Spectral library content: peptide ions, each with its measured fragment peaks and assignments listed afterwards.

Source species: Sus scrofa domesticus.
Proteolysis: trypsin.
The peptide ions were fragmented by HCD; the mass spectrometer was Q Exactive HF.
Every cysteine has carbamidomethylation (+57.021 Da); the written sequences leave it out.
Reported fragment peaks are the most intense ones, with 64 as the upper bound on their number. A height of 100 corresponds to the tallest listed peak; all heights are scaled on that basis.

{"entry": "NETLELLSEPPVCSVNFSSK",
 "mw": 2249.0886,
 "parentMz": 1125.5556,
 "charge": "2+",
 "productMz": [215.139,226.083,243.134,244.093,258.145,286.140,294.181,321.178,327.131,344.182,345.141,356.219,385.209,423.187,440.214,441.203,454.213,457.266,458.222,468.250,541.242,552.234,569.256,570.246,579.315,582.289,587.267,612.320,622.301,638.277,640.313,647.304,655.332,656.287,665.316,681.365,682.342,683.330,685.400,700.352,752.947,754.352,768.406,769.388,785.329,795.425,796.415,813.434,898.422,901.426,926.581,928.421,988.456,1093.500,1203.584,1204.576,1221.596,1332.624,1350.605,1407.840,1437.671,1504.887,1550.757,1663.837],
 "int": [4,4,5,12,6,18,3,5,14,7,7,5,14,3,10,4,4,4,4,3,3,3,5,5,3,10,13,3,3,6,5,16,4,4,4,3,8,7,9,12,11,5,6,4,6,3,4,5,3,5,7,10,3,4,6,9,100,4,6,2,18,29,8,4],
 "ion": ["int TL","b2-H2O","int LE","b2","","","int PPV","y3","b3-H2O","int ETL","b3","int LEL","","","b4-H2O","b4-NH3","int PPVC","int TLEL","b4","y4","int PPVCS","","b5-H2O","b5-NH3","","y5","b5","","","","int PPVCSV","","","","","","b6-H2O","b6-NH3","","b6","","","","","","b7-H2O","b7-NH3","b7","","","","y8","","","y11-H2O","y11-NH3","y11","y12-H2O","","","y13","","y14","y15"]}
Match confidence: 99%